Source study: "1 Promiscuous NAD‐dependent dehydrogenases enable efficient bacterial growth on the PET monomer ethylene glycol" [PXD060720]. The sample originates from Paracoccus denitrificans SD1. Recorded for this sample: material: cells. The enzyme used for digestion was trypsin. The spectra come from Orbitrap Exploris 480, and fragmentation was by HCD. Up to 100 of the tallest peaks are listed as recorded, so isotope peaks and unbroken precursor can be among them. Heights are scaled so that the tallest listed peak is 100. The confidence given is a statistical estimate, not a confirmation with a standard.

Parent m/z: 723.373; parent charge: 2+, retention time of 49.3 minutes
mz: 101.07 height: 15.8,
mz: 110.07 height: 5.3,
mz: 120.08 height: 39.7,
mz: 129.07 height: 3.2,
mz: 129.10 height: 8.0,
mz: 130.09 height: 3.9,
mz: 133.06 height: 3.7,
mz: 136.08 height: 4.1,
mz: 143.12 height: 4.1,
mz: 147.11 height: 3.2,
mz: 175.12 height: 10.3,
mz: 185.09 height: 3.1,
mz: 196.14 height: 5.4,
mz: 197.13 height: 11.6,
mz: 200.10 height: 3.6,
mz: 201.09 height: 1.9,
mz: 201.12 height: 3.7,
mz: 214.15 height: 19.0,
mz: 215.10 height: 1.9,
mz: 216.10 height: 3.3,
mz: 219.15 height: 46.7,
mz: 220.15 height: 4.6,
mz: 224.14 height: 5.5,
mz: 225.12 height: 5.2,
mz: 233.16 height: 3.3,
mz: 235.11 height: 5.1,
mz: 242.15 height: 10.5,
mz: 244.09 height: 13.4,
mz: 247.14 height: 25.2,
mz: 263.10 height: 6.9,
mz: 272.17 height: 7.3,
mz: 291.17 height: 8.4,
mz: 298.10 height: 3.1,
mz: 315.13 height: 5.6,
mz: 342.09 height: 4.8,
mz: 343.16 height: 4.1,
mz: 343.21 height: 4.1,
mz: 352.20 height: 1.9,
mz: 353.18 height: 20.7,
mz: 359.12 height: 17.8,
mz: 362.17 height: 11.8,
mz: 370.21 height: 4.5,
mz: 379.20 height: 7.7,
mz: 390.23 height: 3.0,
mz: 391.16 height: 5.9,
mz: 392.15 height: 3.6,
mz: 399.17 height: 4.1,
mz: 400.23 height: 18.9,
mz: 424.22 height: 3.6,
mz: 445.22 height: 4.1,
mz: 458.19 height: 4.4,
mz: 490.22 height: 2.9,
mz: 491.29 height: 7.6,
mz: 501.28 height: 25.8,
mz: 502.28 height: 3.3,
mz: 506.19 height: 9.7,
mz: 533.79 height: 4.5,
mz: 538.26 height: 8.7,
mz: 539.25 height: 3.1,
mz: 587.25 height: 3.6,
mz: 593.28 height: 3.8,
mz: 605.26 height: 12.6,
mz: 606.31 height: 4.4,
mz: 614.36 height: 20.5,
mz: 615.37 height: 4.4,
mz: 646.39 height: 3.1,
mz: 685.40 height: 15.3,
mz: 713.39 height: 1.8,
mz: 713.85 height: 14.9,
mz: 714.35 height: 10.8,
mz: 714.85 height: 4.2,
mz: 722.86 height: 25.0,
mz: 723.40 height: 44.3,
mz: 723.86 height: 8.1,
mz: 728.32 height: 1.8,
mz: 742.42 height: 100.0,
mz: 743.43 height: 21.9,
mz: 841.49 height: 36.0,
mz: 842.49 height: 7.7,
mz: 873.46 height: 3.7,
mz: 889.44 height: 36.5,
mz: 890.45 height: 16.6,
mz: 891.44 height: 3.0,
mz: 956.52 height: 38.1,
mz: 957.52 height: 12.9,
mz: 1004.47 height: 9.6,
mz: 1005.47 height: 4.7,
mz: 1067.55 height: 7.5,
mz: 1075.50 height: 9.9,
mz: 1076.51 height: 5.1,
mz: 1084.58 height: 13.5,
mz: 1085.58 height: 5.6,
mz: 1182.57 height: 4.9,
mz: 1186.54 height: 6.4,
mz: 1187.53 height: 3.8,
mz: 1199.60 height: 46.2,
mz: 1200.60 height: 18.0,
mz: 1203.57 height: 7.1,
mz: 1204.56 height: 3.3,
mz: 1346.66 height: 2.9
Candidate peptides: {"VFDQDVGALTGPAR": "very strong, 98%"}
PTMs: none | Calculated mass: 1444.7310 Da | Matched intensity: 60% | Bond coverage: 11 of 13 | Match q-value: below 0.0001 | Measured neutral mass: 1444.731 Da
Identified fragments: 175.12 y_1, 343.21 y_3, 400.23 y_4, 501.28 y_5, 614.36 y_6, 685.40 y_7, 742.42 y_8, 841.49 y_9, 956.52 y_10, 1084.58 y_11, 1199.60 y_12, 247.14 b_2, 362.17 b_3, 605.26 b_5, 1067.55 y_11-NH3, 533.79 y_11-H2O²⁺, 587.25 b_5-H2O, 1182.57 b_12-H2O, 219.15 a_2, 129.07 internal GA, 215.10 internal DV, 216.10 internal DQ-CO, 235.11 internal FD-CO, 244.09 internal DQ, 263.10 internal FD, 343.16 internal QDV, 359.12 internal DQD, 391.16 internal FDQ, 458.19 internal DQDV, 506.19 internal FDQD, 101.07 Imm-Q, 120.08 Imm-F, 220.15 a_2 13C, 502.28 y_5 13C, 615.37 y_6 13C, 743.43 y_8 13C, 842.49 y_9 13C, 957.52 y_10 13C, 1085.58 y_11 13C, 1200.60 y_12 13C
Probable second peptide in the scan: QLQADPWDTVGSK, charge 2, m/z 722.85; its peaks: 147.11 y_1, 242.15 b_2, 291.17 y_3, 370.21 b_3, 390.23 y_4, 491.29 y_5, 606.31 y_6, 889.44 y_8, 1004.47 y_9, 1075.50 y_10